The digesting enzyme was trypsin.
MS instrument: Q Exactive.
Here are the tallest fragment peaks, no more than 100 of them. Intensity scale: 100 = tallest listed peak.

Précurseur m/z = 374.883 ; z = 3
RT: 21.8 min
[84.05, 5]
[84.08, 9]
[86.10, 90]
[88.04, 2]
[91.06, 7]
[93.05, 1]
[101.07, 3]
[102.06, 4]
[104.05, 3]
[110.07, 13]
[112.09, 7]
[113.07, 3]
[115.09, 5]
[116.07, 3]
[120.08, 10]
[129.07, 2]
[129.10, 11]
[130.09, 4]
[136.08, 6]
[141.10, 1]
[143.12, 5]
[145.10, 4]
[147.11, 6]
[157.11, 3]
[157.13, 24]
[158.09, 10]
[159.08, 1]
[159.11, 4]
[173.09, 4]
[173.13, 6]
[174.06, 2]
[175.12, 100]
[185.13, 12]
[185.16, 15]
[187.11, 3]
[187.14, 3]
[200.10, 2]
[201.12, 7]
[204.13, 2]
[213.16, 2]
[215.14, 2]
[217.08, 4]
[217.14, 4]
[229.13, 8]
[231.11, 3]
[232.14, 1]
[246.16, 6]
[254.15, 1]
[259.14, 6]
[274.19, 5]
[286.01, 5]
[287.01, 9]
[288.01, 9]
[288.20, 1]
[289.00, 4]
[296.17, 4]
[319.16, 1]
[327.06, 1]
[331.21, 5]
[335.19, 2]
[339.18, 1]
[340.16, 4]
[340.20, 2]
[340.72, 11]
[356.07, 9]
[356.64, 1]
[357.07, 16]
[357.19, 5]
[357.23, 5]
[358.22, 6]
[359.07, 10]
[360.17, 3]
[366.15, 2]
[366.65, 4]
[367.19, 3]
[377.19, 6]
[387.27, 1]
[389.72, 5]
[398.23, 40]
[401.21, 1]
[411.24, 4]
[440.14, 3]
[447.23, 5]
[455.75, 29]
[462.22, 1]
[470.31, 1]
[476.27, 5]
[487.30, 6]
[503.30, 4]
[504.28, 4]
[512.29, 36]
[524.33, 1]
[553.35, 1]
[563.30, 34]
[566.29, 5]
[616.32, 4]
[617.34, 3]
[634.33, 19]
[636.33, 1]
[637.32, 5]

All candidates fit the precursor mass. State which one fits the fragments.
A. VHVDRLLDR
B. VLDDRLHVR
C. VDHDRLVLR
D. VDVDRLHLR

B

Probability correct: 99%
Ions assigned: 175.12 [y1], 86.10 [imm. L/I], 398.23 [y6(2+)], 512.29 [y8(2+)], 455.75 [y7(2+)], 185.16 [a2], 110.07 [imm. H], 340.72 [y5(2+)], 158.09 [y1-NH3], 112.09 [imm. R-NH3], 447.23 [y7-NH3(2+)], 274.19 [y2], 389.72 [y6-NH3(2+)], 411.24 [y3], 157.11 [y1-H2O], 88.04 [imm. D], 213.16 [b2], 524.33 [y4]